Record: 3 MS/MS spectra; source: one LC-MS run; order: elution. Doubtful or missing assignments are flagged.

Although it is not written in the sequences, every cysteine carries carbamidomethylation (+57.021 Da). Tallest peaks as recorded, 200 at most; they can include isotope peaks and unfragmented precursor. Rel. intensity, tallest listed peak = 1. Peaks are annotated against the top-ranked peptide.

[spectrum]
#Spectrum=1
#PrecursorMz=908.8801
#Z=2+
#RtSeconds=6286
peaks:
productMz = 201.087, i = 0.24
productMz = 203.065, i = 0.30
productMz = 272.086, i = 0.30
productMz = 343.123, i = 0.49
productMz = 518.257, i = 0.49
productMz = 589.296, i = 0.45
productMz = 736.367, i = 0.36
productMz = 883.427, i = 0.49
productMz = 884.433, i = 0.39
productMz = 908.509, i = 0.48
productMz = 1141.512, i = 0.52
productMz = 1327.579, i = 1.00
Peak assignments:
518.257	y5+
589.296	y6+
736.367	y7+
883.427	y8+
1141.512	y10+
1327.579	y12+
203.065	b2+
272.086	b3-H2O+
343.123	b4-H2O+
201.087	internal AE
884.433	y8+ 13C
Ranking:
1. SDSAEGEEEFFANDAAK (prob. 90%)

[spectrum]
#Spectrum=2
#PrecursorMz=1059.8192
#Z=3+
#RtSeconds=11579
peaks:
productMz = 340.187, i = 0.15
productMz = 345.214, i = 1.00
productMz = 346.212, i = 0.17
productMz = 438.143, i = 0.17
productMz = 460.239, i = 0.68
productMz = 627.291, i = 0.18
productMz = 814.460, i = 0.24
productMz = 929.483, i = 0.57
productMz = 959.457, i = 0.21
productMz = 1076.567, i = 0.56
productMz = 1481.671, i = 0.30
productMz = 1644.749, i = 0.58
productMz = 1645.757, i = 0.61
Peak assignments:
345.214	y3+
460.239	y4+
814.460	y8+
929.483	y9+
1076.567	y10+
1481.671	y13+
1644.749	y14+
438.143	internal YCN
1645.757	y14+ 13C
Ranking:
1. ADTP(+15.99)IETGFDAQNGVYCNMFDAGIIDPTK picked at isotope +1 (prob. 75%)
2. ADTPIETGFDAQNGVYCNM(+15.99)FDAGIIDPTK picked at isotope +1 (prob. 10%)

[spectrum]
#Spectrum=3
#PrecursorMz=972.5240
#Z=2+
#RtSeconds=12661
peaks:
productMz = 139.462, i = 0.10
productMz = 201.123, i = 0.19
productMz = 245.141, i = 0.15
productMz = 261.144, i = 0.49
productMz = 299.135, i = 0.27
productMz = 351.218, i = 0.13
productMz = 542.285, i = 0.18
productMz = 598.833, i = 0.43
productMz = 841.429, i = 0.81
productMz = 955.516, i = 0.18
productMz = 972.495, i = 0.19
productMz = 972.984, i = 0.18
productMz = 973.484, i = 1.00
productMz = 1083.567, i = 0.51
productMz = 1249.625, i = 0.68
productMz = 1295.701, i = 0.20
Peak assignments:
261.144	y2+
841.429	b8+
1083.567	b10+
1295.701	b12+
201.123	internal VT
Ranking:
1. QAAVTQEILEIVSGATALE picked at isotope +1 (prob. 60%)

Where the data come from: The sample: organism: Thalassiosira pseudonana; strain: CCMP1335; material: whole cells; treatment: zinc added (no cobalt); time: log phase; medium: EDTA-buffered trace metal seawater medium. Proteins were proteolysed with trypsin. The experiment used Q Exactive as its mass spectrometer.